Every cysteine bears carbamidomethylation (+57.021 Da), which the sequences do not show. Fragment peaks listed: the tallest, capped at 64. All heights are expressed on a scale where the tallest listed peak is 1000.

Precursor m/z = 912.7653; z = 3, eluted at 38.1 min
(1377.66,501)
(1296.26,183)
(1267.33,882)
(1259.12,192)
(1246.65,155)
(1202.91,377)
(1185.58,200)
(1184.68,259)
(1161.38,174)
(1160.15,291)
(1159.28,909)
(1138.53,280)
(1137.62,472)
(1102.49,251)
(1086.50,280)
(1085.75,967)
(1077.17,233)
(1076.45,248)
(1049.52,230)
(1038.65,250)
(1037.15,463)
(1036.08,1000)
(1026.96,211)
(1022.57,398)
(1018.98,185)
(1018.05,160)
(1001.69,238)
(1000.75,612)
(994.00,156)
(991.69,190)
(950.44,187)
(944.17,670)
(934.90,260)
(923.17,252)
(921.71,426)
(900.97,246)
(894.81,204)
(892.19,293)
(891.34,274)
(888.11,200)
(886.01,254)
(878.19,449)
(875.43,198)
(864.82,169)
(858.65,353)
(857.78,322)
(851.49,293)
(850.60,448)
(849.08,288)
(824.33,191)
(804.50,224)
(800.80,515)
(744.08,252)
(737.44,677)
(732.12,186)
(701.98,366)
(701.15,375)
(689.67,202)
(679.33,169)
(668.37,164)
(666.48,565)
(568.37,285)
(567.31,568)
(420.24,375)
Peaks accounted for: 420.24 y4 | 567.31 y5 +F | 666.48 y6 +V | 737.44 y7 +A | 850.60 y8 +L | 921.71 y9 +A | 1022.57 y10 +T | 1137.62 y11 +D | 888.11 y16 2+ | 875.43 y24 3+ | 744.08 b13 2+ | 800.80 b14 2+ +L | 857.78 b15 2+ +D | 944.17 b17 2+ +TA | 1000.75 b18 2+ +L | 1036.08 b19 2+ +A | 1085.75 b20 2+ +V | 1159.28 b21 2+ +F | 1202.91 b22 2+ +S | 1267.33 b23 2+ +E | 849.08 b15-H2O 2+ | 991.69 b18-H2O 2+ | 1026.96 b19-H2O 2+ | 568.37 y5 isotope | 851.49 y8 isotope | 1138.53 y11 isotope
Assignment: IDDAHAPIEM[Oxidation]FDDLDTALAVFSEGK - confident, 99%
Chemical formula: C120H182N28O43S
Theoretical neutral mass: 2735.2636 Da
Mass error: +3.8 ppm
Share of listed intensity explained: 57%
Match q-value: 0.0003
Order not shown by the fragments: D2-E9, M10-D13, G24-K25

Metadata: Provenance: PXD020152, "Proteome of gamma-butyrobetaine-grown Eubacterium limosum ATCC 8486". Organism of origin: Eubacterium limosum. Sample conditions: strain: ATCC 8486; genome: CP019962.1; material: cells; treatment: gamma-butyrobetaine as growth substrate; dose: 50 mM; medium: defined anaerobic low salt medium. Proteins were digested with trypsin. Spectra were acquired on Orbitrap Fusion. Fragment tolerance: 0.5 m/z.